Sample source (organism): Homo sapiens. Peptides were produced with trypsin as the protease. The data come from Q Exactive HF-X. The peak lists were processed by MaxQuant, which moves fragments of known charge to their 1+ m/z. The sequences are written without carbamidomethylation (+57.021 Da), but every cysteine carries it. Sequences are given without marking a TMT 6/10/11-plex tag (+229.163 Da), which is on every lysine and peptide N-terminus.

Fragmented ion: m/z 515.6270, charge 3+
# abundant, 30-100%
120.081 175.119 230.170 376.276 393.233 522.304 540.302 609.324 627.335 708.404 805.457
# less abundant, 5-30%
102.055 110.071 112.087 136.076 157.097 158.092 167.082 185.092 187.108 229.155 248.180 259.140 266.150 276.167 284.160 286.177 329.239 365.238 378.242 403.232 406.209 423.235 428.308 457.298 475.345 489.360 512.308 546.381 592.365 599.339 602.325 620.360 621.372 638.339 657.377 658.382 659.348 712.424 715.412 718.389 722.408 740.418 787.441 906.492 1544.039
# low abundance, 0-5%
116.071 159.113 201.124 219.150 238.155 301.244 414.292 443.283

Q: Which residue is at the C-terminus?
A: R, that is, arginine.

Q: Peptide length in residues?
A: 11 residues.

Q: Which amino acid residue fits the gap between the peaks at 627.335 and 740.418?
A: They sit 113.083 apart, and that matches leucine or isoleucine (L/I) (residue mass 113.084).

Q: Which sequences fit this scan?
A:
1. YFSLPSVVFTR (prob. 99%)

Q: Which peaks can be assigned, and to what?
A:
mz,ion
175.119,y1
276.167,y2
423.235,y3
522.304,y4
621.372,y5
708.404,y6
805.457,y7
403.232,y7(2+)
393.233,b1
540.302,b2
627.335,b3
740.418,b4
158.092,y1-NH3
259.140,y2-NH3
406.209,y3-NH3
787.441,y7-H2O
609.324,b3-H2O
722.408,b4-H2O
906.492,b6-H2O
365.238,a1
512.308,a2
599.339,a3
712.424,a4
157.097,internal PS-CO
159.113,internal SV-CO
167.082,internal PS-H2O
185.092,internal PS
187.108,internal SV
201.124,internal SL
266.150,internal PSV-H2O
284.160,internal PSV
286.177,internal SVV
112.087,R-NH3 immonium
120.081,F immonium
136.076,Y immonium
230.170,cleaved tag

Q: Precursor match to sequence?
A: With a calculated m/z of 515.6273, the error comes to -0.6 ppm.

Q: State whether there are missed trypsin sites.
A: No missed cleavages.

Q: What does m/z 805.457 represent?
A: The peak at m/z 805.457 comes from y7, that is, the last 7 residues (PSVVFTR), charge 1+.